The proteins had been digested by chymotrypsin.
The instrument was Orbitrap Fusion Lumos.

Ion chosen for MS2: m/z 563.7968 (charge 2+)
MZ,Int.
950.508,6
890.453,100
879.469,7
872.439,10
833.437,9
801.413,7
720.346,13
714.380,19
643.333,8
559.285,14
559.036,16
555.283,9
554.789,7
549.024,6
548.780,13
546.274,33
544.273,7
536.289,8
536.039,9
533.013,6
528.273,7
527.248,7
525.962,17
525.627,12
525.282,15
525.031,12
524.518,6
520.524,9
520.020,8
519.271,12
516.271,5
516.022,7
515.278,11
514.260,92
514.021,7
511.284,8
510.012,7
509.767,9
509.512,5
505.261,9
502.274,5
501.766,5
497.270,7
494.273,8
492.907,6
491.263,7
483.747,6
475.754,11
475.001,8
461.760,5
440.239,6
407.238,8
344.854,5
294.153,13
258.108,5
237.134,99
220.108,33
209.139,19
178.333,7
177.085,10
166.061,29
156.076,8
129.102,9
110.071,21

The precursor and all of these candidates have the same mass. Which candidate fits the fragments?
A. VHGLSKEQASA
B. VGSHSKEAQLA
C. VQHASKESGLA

Final answer: A, VHGLSKEQASA.

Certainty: 99%
Peak identities: {"110.071": "imm(H)", "177.085": "y2", "209.139": "a2", "237.134": "b2", "258.108": "internal EQ", "294.153": "b3", "407.238": "b4", "440.239": "b8²⁺", "475.754": "b9²⁺", "494.273": "b5", "505.261": "y10-H2O²⁺", "514.260": "y10²⁺", "519.271": "b10²⁺", "554.789": "p-H2O²⁺", "555.283": "p-NH3²⁺", "720.346": "y7", "833.437": "y8", "872.439": "y9-H2O", "879.469": "b8", "890.453": "y9", "950.508": "b9"}